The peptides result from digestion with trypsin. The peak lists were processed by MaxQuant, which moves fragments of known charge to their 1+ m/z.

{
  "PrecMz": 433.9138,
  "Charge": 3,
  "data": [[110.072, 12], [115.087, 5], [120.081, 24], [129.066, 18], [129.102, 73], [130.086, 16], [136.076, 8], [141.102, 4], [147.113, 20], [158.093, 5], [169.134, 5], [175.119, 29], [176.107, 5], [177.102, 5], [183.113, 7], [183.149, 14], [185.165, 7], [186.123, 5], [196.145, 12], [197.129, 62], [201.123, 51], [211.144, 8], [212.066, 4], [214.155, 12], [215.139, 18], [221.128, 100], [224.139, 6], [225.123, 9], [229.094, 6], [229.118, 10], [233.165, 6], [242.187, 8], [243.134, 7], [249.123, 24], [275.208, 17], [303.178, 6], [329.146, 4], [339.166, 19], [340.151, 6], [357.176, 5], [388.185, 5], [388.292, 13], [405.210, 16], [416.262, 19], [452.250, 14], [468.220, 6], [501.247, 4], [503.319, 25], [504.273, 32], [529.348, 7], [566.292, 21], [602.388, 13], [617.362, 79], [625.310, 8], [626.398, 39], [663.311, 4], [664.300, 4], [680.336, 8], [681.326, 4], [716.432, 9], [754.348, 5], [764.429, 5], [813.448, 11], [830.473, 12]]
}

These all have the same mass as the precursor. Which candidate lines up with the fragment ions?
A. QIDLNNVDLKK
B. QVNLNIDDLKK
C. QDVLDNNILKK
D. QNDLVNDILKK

A (QIDLNNVDLKK).

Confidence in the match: firm, 99%
Matched peaks:
129.102: y1-H2O
130.086: y1-NH3
147.113: y1
214.155: a2
224.139: b2-H2O
225.123: b2-NH3
275.208: y2
329.146: int. NVD
339.166: b3-H2O
340.151: b3-NH3
357.176: b3
388.292: y3
452.250: b4-H2O
503.319: y4
566.292: b5-H2O
602.388: y5
680.336: b6-H2O
681.326: b6-NH3
716.432: y6
813.448: y7-NH3
830.473: y7